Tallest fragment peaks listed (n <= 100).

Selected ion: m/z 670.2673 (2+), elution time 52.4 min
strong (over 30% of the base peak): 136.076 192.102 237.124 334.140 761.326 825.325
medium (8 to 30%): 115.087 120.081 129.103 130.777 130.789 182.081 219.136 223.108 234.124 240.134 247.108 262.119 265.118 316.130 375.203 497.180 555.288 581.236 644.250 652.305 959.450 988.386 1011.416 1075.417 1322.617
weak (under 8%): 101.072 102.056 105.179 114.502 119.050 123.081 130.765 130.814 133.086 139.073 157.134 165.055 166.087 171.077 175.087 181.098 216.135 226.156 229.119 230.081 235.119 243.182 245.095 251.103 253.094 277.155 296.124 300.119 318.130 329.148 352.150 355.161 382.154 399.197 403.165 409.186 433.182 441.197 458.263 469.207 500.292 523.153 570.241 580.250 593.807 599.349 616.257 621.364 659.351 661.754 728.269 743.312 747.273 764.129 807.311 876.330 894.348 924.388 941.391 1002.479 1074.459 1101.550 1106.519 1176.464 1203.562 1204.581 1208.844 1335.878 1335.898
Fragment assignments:
182.081,y1+ +Y
329.148,y2+ +F
581.236,y4+ +HD
728.269,y5+ +M[+15.9949]
825.325,y6+ +P
988.386,y7+ +Y
1075.417,y8+ +S
1176.464,y9+ +T
265.118,b2+ +YT
352.150,b3+ +S
761.326,y6-CH4SO+
807.311,y6-H2O+
924.388,y7-CH4SO+
1011.416,y8-CH4SO+
247.108,b2-H2O+
334.140,b3-H2O+
237.124,a2+
661.754,prec-NH3++
223.108,internal-SY-CO
245.095,internal-PM[+15.9949]
251.103,internal-SY
253.094,internal-HD
382.154,internal-PM[+15.9949]H
497.180,internal-PM[+15.9949]HD
644.250,internal-PM[+15.9949]HDF
120.081,imm F
136.076,imm Y
Shortlist: {"YTSYPM[+15.9949]HDFY": 0.99}
Chemical formula: C63H78N12O19S; Calculated monoisotopic mass: 1338.5227 Da; Precursor error: -2.0 ppm; Matched intensity: 54%; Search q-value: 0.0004; Species: Homo sapiens; Order taken from the database: H7-D8

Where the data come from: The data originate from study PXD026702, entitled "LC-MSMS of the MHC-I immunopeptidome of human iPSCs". The analysed material came from Homo sapiens. The sample: strain: Fibro-iPSC; material: cells; treatment: interferon gamma; dose: 40 ng/mL; time: 72 hours; extract: MHC class I immunoprecipitation (W6/32). The peptides under study were measured in the absence of a protease digestion step. The mass spectrometer was Q Exactive HF.